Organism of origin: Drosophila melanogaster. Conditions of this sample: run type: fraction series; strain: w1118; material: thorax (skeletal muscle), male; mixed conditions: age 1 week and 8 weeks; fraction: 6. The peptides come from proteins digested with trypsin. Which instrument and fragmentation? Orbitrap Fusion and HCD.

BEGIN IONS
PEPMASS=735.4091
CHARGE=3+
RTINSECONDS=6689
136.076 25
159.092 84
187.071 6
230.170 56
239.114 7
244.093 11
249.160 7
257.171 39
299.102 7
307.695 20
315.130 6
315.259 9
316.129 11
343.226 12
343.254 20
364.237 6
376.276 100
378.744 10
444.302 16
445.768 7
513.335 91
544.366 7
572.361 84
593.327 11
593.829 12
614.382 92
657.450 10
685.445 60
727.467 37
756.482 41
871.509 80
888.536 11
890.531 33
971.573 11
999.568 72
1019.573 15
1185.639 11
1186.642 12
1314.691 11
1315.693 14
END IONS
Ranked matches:
* [+229.1629]-LTQIADQWEYLTHK[+229.1629] 99%
Monoisotopic mass: 2203.2043 Da | Precursor error: +0.5 ppm | Bonds covered: 13 of 13 | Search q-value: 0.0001 | Residues whose order the peaks leave open: none
Ions assigned: 136.076 (immonium Y), 159.092 (immonium W), 187.071 (internal AD), 230.170 (intact tag), 239.114 (internal TH), 244.093 (internal DQ), 257.171 (y2²⁺), 307.695 (y3²⁺), 315.130 (internal ADQ), 315.259 (a1), 316.129 (internal WE), 343.254 (b1), 364.237 (y4²⁺), 376.276 (y1), 444.302 (b2), 445.768 (y5²⁺), 513.335 (y2), 544.366 (a3), 572.361 (b3), 614.382 (y3), 657.450 (a4), 685.445 (b4), 727.467 (y4), 756.482 (b5), 871.509 (b6), 890.531 (y5), 971.573 (a7), 999.568 (b7), 1019.573 (y6), 1185.639 (b8), 1186.642 (b8 13C), 1314.691 (b9), 1315.693 (y8-H2O)